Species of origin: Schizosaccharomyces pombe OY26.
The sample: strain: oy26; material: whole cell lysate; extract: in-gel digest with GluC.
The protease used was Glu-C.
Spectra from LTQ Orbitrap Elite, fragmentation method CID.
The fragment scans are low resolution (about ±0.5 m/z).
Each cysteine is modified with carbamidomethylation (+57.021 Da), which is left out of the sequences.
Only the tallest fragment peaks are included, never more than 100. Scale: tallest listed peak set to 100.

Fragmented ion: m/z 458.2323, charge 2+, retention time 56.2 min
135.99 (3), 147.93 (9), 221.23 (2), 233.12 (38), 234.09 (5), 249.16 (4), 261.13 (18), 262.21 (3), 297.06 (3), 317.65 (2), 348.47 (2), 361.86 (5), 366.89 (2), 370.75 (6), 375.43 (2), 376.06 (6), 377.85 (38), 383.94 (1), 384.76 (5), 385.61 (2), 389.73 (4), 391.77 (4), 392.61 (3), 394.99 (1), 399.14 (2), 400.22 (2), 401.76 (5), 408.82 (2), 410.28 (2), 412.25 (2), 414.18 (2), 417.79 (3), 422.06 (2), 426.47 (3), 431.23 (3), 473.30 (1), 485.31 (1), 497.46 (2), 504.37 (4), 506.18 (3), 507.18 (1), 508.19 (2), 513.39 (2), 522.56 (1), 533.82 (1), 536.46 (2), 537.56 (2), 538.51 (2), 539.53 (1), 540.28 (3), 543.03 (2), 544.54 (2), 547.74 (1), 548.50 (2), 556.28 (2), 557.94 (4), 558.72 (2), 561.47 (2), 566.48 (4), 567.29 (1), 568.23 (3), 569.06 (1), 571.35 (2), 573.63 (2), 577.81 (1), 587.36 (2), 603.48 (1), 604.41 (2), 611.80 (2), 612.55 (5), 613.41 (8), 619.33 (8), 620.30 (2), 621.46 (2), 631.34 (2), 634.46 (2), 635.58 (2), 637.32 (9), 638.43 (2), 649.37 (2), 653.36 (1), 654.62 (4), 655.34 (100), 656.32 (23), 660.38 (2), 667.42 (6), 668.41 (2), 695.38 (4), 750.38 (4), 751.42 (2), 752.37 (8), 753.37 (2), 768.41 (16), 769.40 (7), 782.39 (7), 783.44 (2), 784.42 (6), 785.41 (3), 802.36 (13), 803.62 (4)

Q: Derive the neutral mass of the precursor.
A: (m/z − 1.00728) × 2 = 914.450 Da.

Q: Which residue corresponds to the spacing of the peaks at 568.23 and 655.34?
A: The step is 87.11; serine (S) has residue mass 87.03 and matches it.

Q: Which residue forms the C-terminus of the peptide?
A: E (glutamate).

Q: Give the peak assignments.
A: 655.34 -> y5, 233.12 -> a2, 656.32 -> y5+i, 261.13 -> b2, 768.41 -> b6, 802.36 -> y6, 637.32 -> y5-H2O, 147.93 -> y1, 769.40 -> b6+i, 784.42 -> y6-H2O, 667.42 -> b5, 750.38 -> b6-H2O, 504.37 -> b4, 249.16 -> y2, 135.99 -> immonium Y, 568.23 -> y4, 638.43 -> y5-H2O+i, 668.41 -> b5+i, 569.06 -> y4+i

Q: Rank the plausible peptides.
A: LFSRYTE
Est. probability: 99%
Other candidates: none

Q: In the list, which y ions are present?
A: y1, y2, y4, y5 and y6.

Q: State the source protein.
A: 1,3-beta-glucanosyltransferase gas1 (gas1, Q9P378), residues 132 to 138.

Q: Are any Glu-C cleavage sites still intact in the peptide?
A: None present.